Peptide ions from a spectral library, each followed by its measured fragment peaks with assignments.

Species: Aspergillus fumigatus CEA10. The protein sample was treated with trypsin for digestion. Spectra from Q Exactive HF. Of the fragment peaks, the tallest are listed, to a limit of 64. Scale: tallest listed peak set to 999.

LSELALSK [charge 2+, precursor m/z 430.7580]
120.081:284
129.066:212
129.103:999 = y1-H2O
130.086:475 = y1-NH3
136.076:911
147.113:599 = y1
155.118:272
158.093:212
161.888:130
167.056:164
173.129:572 = a2
175.118:673
183.114:378 = b2-H2O
185.128:314
189.088:310
197.129:759
199.071:200
201.124:495 = b2
208.953:535
210.951:235
215.139:918
216.135:280 = y2-H2O
217.081:647
218.466:181
234.145:926 = y2
243.135:312
260.197:367
272.166:155
277.572:155
289.162:250
312.156:275 = b3-H2O
314.171:304 = int(ELA)
330.167:562 = b3
347.229:467 = y3
359.028:259
360.028:687
401.204:491 = int(SELA)
402.247:532
418.267:518 = y4
451.349:140
513.280:163
531.279:194
531.359:277
558.013:121
582.320:148
618.319:750
620.185:135
660.394:169 = y6
747.427:713 = y7
Match confidence: confident, 99%